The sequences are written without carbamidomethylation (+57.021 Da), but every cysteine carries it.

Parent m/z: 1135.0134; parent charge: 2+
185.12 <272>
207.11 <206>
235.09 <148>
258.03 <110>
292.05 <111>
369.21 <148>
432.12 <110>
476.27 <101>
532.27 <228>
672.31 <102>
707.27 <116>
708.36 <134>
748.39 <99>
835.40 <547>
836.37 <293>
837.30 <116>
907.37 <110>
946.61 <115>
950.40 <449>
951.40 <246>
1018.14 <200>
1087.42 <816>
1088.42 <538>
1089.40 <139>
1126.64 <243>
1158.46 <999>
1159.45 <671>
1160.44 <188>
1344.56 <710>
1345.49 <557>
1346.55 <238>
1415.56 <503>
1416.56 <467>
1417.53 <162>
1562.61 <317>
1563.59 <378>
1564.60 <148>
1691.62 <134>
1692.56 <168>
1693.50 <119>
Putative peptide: SFGSAQEFAWAHDSSEYAIR[Label:13C(6)15N(4)] (confidence 0.99)
Elemental formula: C95[13C]6H139N23[15N]4O33; Theoretical neutral mass: 2268.0111 Da; Error: +0.5 ppm; Explained intensity: 82%; Bonds covered: 14 of 19; Species: Homo sapiens; Neutral mass: 2268.012 Da; Residues whose order the peaks leave open: S1-F2, S4-Q6, S15-E16, A18-I19
Marked peaks:
1158.46	y_10
1087.42	y_9
1344.56	y_11
1159.45	y_10 isotope
1345.49	y_11 isotope
835.40	y_7
1088.42	y_9 isotope
1415.56	y_12
1416.56	y_12 isotope
950.40	y_8
1563.59	y_13 isotope
1562.61	y_13
185.12	y_1
951.40	y_8 isotope
532.27	y_4
207.11	a_2
1018.14	y_18++
1692.56	y_14 isotope
235.09	b_2
369.21	y_3
708.36	y_12++
1691.62	y_14
707.27	b_7
292.05	b_3
907.37	b_9-H2O
432.12	b_5-H2O
748.39	y_6

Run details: Sampled organism(s): Homo sapiens. Instrument of acquisition: Orbitrap Fusion. Fragment tolerance: 0.5 m/z.